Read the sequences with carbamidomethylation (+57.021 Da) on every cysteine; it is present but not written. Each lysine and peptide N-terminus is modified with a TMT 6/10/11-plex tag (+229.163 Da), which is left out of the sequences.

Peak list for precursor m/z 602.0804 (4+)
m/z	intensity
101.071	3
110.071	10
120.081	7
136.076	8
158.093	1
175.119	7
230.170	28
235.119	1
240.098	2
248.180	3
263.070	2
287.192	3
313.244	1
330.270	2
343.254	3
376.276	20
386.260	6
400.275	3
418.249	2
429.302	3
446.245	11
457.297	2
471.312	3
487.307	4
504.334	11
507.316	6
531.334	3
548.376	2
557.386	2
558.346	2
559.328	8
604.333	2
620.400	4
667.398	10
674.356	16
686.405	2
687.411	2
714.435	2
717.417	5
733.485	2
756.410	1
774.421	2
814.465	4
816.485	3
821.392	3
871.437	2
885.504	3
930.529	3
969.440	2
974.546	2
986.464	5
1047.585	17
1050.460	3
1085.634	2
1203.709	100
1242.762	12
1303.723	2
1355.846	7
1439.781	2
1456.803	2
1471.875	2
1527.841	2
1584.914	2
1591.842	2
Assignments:
376.28  y1
504.33  y2
667.40  y3
814.47  y4
885.50  y5
1242.76  y6
1355.85  y7
1584.91  y9
446.25  b2
559.33  b3
674.36  b4
821.39  b5
1050.46  b7
1591.84  b10
487.31  y2-17
871.44  b6-64
986.46  b7-64
1456.80  b9-64
1527.84  b10-64
418.25  a2
531.33  a3
101.07  immonium Q
120.08  immonium F
136.08  immonium Y
230.17  whole tag
Interpretation: SEIDM(+15.99)NDIKAFYQK - firm
PTMs: oxidation on M5
Calculated monoisotopic mass: 2404.2917 Da
Mass error: +0.3 ppm
Intensity explained: 44%
Backbone bonds with an ion: 11 of 13
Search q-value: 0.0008
From protein: Annexin A1 (ANXA1, P04083)
Taxon: Homo sapiens
Measured neutral mass: 2404.292 Da
Residues whose order the peaks leave open: S1-E2, N6-D7

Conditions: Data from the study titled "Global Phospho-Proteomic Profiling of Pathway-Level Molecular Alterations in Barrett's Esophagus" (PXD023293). Biological source: Homo sapiens. Experimental condition: material: esophageal biopsy; multiplexed: Barrett's esophagus, paired adjacent normal and non-Barrett's control biopsies. Proteins were subjected to digestion with trypsin. For these measurements the instrument was Q Exactive HF-X. Fragments with a clear isotope pattern were recalculated as singly charged ions.